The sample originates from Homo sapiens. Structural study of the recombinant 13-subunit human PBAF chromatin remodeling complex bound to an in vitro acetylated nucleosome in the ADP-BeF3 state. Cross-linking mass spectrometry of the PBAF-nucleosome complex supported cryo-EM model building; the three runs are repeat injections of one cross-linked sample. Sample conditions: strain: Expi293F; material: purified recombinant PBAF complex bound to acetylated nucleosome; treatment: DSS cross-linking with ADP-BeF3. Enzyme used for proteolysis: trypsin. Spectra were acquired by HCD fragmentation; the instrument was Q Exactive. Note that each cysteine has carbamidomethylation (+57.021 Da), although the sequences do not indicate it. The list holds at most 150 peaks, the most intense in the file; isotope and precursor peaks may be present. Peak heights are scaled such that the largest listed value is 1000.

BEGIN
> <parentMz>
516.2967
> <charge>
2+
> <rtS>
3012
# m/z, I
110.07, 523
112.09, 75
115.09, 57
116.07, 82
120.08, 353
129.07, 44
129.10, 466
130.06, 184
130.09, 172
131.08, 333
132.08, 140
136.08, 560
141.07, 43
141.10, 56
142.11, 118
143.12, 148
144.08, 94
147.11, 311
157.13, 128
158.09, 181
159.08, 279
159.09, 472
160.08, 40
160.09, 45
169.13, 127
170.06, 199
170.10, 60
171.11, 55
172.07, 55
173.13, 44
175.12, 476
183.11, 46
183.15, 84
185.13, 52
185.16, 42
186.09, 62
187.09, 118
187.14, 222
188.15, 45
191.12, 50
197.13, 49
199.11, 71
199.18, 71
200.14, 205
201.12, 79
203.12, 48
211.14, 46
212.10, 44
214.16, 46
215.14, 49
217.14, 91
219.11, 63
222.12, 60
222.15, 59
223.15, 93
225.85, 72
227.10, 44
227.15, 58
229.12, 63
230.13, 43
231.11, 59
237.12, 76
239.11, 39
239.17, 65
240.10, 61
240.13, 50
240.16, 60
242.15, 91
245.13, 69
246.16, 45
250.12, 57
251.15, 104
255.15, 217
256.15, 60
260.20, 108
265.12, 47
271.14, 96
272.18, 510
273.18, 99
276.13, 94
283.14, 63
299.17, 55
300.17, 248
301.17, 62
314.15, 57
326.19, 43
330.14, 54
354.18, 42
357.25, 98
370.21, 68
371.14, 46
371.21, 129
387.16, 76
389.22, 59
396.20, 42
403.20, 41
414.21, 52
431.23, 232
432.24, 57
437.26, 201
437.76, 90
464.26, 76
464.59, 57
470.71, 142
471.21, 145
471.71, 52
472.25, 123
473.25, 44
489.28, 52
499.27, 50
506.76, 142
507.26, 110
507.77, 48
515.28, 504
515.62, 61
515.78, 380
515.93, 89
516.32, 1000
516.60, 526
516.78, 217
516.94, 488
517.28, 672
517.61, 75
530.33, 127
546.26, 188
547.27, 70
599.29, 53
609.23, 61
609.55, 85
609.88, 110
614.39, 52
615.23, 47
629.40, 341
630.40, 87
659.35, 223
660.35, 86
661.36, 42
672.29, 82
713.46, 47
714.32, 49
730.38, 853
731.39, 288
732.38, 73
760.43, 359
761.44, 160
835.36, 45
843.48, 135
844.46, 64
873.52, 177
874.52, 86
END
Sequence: SALMVNGVLK
Match probability: 0.99
Modified residues: none
Elemental formula: C45H82N12O13S
Monoisotopic mass: 1030.5845 Da
Matched intensity: 16%
Taxon: Homo sapiens
Peptide ends: one end was not made by the enzyme
Explained peaks: {"129.10": "y1-H2O", "760.43": "y7", "629.40": "y6", "131.08": "a2", "147.11": "y1", "159.08": "b2", "437.26": "y8++", "873.52": "y8", "130.09": "y1-NH3", "761.44": "y7 M+1", "530.33": "y5", "260.20": "y2", "437.76": "y8++ M+1", "630.40": "y6 M+1", "874.52": "y8 M+1", "141.07": "b2-H2O", "403.20": "b4", "160.08": "b2 M+1"}